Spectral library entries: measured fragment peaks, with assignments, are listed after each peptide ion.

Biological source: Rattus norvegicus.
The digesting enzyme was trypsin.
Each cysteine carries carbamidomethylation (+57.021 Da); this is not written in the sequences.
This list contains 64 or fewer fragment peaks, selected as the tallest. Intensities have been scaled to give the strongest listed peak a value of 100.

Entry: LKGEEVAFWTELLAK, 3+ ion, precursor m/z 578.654
101.071 5
102.055 5 immonium E
103.055 7
110.072 9
120.081 100 immonium F
129.102 47 y(1)-H2O
130.065 32
130.086 10 y(1)-NH3
132.081 12
136.076 16
143.118 5
147.113 17 y(1)
155.118 3
157.134 3
159.076 4 internal GE-CO
159.092 72 immonium W
170.060 5
173.129 4
175.086 8
175.119 6
183.113 5
187.071 9 internal GE
187.086 6
191.117 4
199.180 3
200.139 4 y(2)-H2O
201.123 7 y(2)-NH3
203.103 5 internal TE-CO
215.139 6 internal EL-CO
218.150 20 y(2)
226.118 7
228.134 3
229.118 6 internal EV
231.098 20 internal TE
242.186 4 b(2)
243.134 6 internal EL
263.139 14
295.152 6
303.214 8
306.160 3 internal FW-CO
316.113 9 internal GEE
326.170 3 internal TEL-H2O
331.234 11 y(3)
334.155 4 internal FW
344.182 19 internal TEL
356.218 3 internal ELL
399.167 5 internal WTE-H2O
415.182 5 internal GEEV
417.176 4 internal WTE
444.317 9 y(4)
457.265 3 internal TELL
472.203 3
486.221 3
530.261 4 internal WTEL
543.276 3
557.293 8 b(5)
573.360 7 y(5)
614.313 3
656.358 4 b(6)
674.408 20 y(6)
699.403 3 a(7)
727.398 9 b(7)
860.489 11 y(7)
874.466 4 b(8)
Posterior probability: 0.99

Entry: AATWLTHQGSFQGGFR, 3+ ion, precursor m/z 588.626
101.071 21 immonium Q
102.055 15
110.072 100 immonium H
114.067 9
115.087 45 a(2)
116.071 8
120.081 100 immonium F
127.087 9
129.066 13
129.102 49
130.065 14
130.086 27
131.082 20
132.081 15
133.043 11
136.076 24
141.102 10
143.082 26 b(2)
143.118 18
147.113 36
155.081 16 internal AT-H2O
158.092 14 y(1)-NH3
159.076 21
159.092 52 immonium W
173.092 9 internal AT
173.129 11
175.119 41 y(1)
187.086 12
191.118 9
195.088 8
201.124 29
203.110 27
205.097 12 internal GF
207.113 12
215.139 10 internal LT
223.108 9
226.119 13 b(3)-H2O
239.114 25 internal TH
240.135 13
244.129 15 b(3)
256.202 9
258.145 11
260.139 26 internal TW-CO
262.140 13
266.124 12 internal HQ
288.134 20 internal TW
288.203 22
359.203 7
416.262 8
436.230 31 y(4)
543.248 13
547.262 8 y(5)-NH3
560.769 19 y(10)++
564.290 13 y(5)
602.340 11
673.379 20
711.357 10 y(6)
795.326 10
798.387 8 y(7)
855.411 48 y(8)
966.441 11 y(9)-NH3
983.468 33 y(9)
1120.532 10 y(10)
1221.574 8 y(11)
Posterior probability: 0.99

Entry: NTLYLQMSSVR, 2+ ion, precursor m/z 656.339
101.071 26 immonium Q
102.055 6
110.072 54
111.056 6
115.087 8
120.081 20
124.039 8
126.055 8
129.066 22
129.102 21
130.086 9
131.118 6
136.076 72 immonium Y
143.082 32
147.113 11
153.066 6
158.093 8 y(1)-NH3
166.097 6
171.076 31
172.072 6
175.119 47 y(1)
183.113 6
187.108 7 internal SV
187.144 15 internal TL-CO
188.103 60 a(2)
193.097 7
195.088 6
197.129 7 internal TL-H2O
198.087 60 b(2)-H2O
199.071 9 b(2)-NH3
212.103 11
215.139 8 internal TL
216.098 80 b(2)
226.118 24
239.114 14
240.134 7
242.150 16 internal LQ
249.160 31 internal LY-CO
252.134 7
257.161 13 y(2)-NH3
274.188 7 y(2)
277.155 19 internal LY
283.176 19
284.160 10
293.161 7
301.187 12 a(3)
311.171 38 b(3)-H2O
312.155 9 b(3)-NH3
329.181 26 b(3)
339.166 7
361.220 10 y(3)
372.224 26
405.213 12 internal YLQ
431.225 6 y(4)-NH3
448.252 24 y(4)
579.292 39 y(5)
644.352 15
689.339 6 y(6)-H2O
690.324 13 y(6)-NH3
707.350 53 y(6)
810.414 7
820.435 89 y(7)
983.498 100 y(8)
1096.582 37 y(9)
Posterior probability: 0.99

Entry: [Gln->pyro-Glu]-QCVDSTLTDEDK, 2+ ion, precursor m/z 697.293
102.055 6 immonium E
110.072 10
114.066 5
115.087 6
116.017 6
120.081 44
129.066 63
129.102 22 y(1)-H2O
130.086 14 y(1)-NH3
133.043 13 immonium C(cam)
136.076 11
143.081 5
147.113 22 y(1)
155.081 5
158.964 9
171.076 3
175.119 11
181.061 10
187.108 6 internal VD-CO
187.144 6 internal TL-CO
203.066 6 internal DS
215.103 3 internal VD
215.139 8 internal TL
217.082 15 internal TD
226.118 5
244.075 40 a(2)
244.129 6 y(2)-H2O
252.134 7
262.140 30 y(2)
268.093 3
272.070 100 b(2)
280.129 12
284.123 3
286.103 9
343.143 10 a(3)
345.224 6
371.138 22 b(3)
373.172 22 y(3)-H2O
391.183 13 y(3)
441.205 6
461.151 8 internal TDED
486.166 13 b(4)
506.209 22 y(4)
607.256 32 y(5)
669.403 9
720.341 16 y(6)
726.426 18
821.383 8 y(7)
855.465 5
908.421 13 y(8)
956.511 6
1023.447 16 y(9)
Posterior probability: 0.99